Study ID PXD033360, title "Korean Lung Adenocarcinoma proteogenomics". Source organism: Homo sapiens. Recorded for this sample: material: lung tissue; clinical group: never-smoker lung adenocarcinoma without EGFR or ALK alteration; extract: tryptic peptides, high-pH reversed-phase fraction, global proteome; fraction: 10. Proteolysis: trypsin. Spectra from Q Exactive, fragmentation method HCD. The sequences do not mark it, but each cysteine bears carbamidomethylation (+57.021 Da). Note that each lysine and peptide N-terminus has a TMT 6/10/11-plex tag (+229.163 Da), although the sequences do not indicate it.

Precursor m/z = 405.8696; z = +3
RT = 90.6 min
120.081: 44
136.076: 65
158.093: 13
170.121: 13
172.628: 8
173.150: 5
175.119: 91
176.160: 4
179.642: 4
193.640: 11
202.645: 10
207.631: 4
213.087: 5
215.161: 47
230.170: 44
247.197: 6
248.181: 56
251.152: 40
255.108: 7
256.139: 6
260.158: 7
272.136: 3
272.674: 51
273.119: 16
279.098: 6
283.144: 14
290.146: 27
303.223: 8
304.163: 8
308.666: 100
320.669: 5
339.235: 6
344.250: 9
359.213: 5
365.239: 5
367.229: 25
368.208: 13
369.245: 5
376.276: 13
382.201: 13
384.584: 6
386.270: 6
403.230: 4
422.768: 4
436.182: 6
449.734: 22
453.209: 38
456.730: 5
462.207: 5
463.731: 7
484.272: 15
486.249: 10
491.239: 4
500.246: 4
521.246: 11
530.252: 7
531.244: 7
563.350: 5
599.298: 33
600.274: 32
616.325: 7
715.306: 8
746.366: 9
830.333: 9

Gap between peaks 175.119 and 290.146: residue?
The two peaks differ by 115.027; this matches aspartate (D), residue mass 115.027.

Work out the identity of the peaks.
F immonium (120.081) | Y immonium (136.076) | y1-NH3 (158.093) | y1 (175.119) | b1++ (193.640) | tag ion (230.170) | b2++ (251.152) | y2-H2O (272.136) | y2-NH3 (273.119) | YD internal (279.098) | y2 (290.146) | b3++ (308.666) | b4++ (382.201) | b1 (386.270) | y3-NH3 (436.182) | y3 (453.209) | b5++ (463.731) | b2-NH3 (484.272) | b6++ (521.246) | b3-NH3 (599.298) | y4 (600.274) | b3 (616.325) | y5 (715.306) | b4-NH3 (746.366) | y6 (830.333)

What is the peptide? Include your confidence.
RDDFYDR
Match confidence: firm

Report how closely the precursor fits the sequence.
The calculated m/z equals 405.8700; accordingly, the error equals -1.1 ppm.

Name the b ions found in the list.
b1, b2, b3, b4, b5 and b6.

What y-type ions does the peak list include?
y1, y2, y3, y4, y5 and y6.